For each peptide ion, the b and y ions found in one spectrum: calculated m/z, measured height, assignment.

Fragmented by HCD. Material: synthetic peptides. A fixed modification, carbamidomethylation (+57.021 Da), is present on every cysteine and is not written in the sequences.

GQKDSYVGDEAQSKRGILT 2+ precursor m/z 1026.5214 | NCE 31
m/z=186.087 intensity=18 assignment=b(2)
m/z=429.209 intensity=35 assignment=b(4)
m/z=516.241 intensity=18 assignment=b(5)
m/z=559.356 intensity=12 assignment=y(5)
m/z=679.305 intensity=24 assignment=b(6)
m/z=774.483 intensity=18 assignment=y(7)
m/z=778.373 intensity=29 assignment=b(7)
m/z=812.420 intensity=24 assignment=y(15)^2
m/z=869.934 intensity=12 assignment=y(16)^2
m/z=910.450 intensity=29 assignment=b(17)^2
m/z=933.981 intensity=47 assignment=y(17)^2
m/z=950.421 intensity=24 assignment=b(9)
m/z=966.992 intensity=65 assignment=b(18)^2
m/z=973.579 intensity=24 assignment=y(9)
m/z=1102.621 intensity=41 assignment=y(10)
m/z=1217.648 intensity=12 assignment=y(11)
m/z=1274.670 intensity=100 assignment=y(12)
m/z=1373.738 intensity=41 assignment=y(13)
m/z=1536.802 intensity=24 assignment=y(14)
m/z=1623.834 intensity=12 assignment=y(15)
m/z=1738.861 intensity=12 assignment=y(16)

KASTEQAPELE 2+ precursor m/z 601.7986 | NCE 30
m/z=148.060 intensity=82 assignment=y(1)
m/z=200.139 intensity=3 assignment=b(2)
m/z=261.145 intensity=64 assignment=y(2)
m/z=287.171 intensity=2 assignment=b(3)
m/z=323.164 intensity=2 assignment=b(6)^2
m/z=358.682 intensity=7 assignment=b(7)^2
m/z=388.219 intensity=2 assignment=b(4)
m/z=390.187 intensity=2 assignment=y(3)
m/z=407.209 intensity=9 assignment=b(8)^2
m/z=471.730 intensity=7 assignment=b(9)^2
m/z=487.240 intensity=44 assignment=y(4)
m/z=528.272 intensity=7 assignment=b(10)^2
m/z=558.277 intensity=12 assignment=y(5)
m/z=645.320 intensity=16 assignment=b(6)
m/z=716.357 intensity=80 assignment=b(7)
m/z=813.410 intensity=3 assignment=b(8)
m/z=942.453 intensity=100 assignment=b(9)
m/z=1055.537 intensity=23 assignment=b(10)

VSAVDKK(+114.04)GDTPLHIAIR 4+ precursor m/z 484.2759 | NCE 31
m/z=175.119 intensity=13 assignment=y(1)
m/z=187.108 intensity=19 assignment=b(2)
m/z=258.145 intensity=6 assignment=b(3)
m/z=288.203 intensity=17 assignment=y(2)
m/z=305.195 intensity=25 assignment=y(5)^2
m/z=359.240 intensity=17 assignment=y(3)
m/z=410.264 intensity=21 assignment=y(7)^2
m/z=460.787 intensity=47 assignment=y(8)^2
m/z=472.324 intensity=26 assignment=y(4)
m/z=488.288 intensity=11 assignment=y(12)^3
m/z=526.630 intensity=14 assignment=y(13)^3
m/z=546.812 intensity=16 assignment=y(10)^2
m/z=559.653 intensity=34 assignment=y(14)^3
m/z=583.332 intensity=54 assignment=y(15)^3
m/z=609.383 intensity=28 assignment=y(5)
m/z=612.343 intensity=100 assignment=y(16)^3
m/z=667.881 intensity=23 assignment=y(11)^2
m/z=722.467 intensity=7 assignment=y(6)
m/z=731.928 intensity=9 assignment=y(12)^2
m/z=789.442 intensity=25 assignment=y(13)^2
m/z=819.520 intensity=14 assignment=y(7)
m/z=838.976 intensity=10 assignment=y(14)^2

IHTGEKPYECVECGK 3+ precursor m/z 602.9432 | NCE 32
m/z=147.113 intensity=11 assignment=y(1)
m/z=204.134 intensity=13 assignment=y(2)
m/z=251.150 intensity=90 assignment=b(2)
m/z=352.198 intensity=10 assignment=b(3)
m/z=364.165 intensity=23 assignment=y(3)
m/z=376.657 intensity=1 assignment=y(6)^2
m/z=463.740 intensity=2 assignment=b(8)^2
m/z=493.208 intensity=15 assignment=y(4)
m/z=528.261 intensity=2 assignment=b(9)^2
m/z=538.262 intensity=4 assignment=b(5)
m/z=571.236 intensity=17 assignment=y(9)^2
m/z=592.276 intensity=9 assignment=y(5)
m/z=635.284 intensity=17 assignment=y(10)^2
m/z=699.805 intensity=3 assignment=y(11)^2
m/z=728.316 intensity=19 assignment=y(12)^2
m/z=752.307 intensity=22 assignment=y(6)
m/z=778.840 intensity=100 assignment=y(13)^2
m/z=847.369 intensity=7 assignment=y(14)^2
m/z=881.349 intensity=18 assignment=y(7)
m/z=1044.412 intensity=11 assignment=y(8)
m/z=1141.465 intensity=61 assignment=y(9)
m/z=1269.560 intensity=2 assignment=y(10)

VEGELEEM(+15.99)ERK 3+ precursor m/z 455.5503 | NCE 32
m/z=147.113 intensity=10 assignment=y(1)
m/z=152.111 intensity=1 assignment=y(2)^2
m/z=229.118 intensity=48 assignment=b(2)
m/z=286.140 intensity=5 assignment=b(3)
m/z=290.150 intensity=3 assignment=y(4)^2
m/z=303.214 intensity=23 assignment=y(2)
m/z=354.671 intensity=6 assignment=y(5)^2
m/z=419.192 intensity=19 assignment=y(6)^2
m/z=432.257 intensity=14 assignment=y(3)
m/z=475.734 intensity=51 assignment=y(7)^2
m/z=528.266 intensity=3 assignment=b(5)
m/z=540.255 intensity=14 assignment=y(8)^2
m/z=568.766 intensity=100 assignment=y(9)^2
m/z=579.292 intensity=25 assignment=y(4)
m/z=633.288 intensity=48 assignment=y(10)^2
m/z=708.334 intensity=58 assignment=y(5)
m/z=837.377 intensity=65 assignment=y(6)
m/z=950.461 intensity=30 assignment=y(7)
m/z=1079.504 intensity=3 assignment=y(8)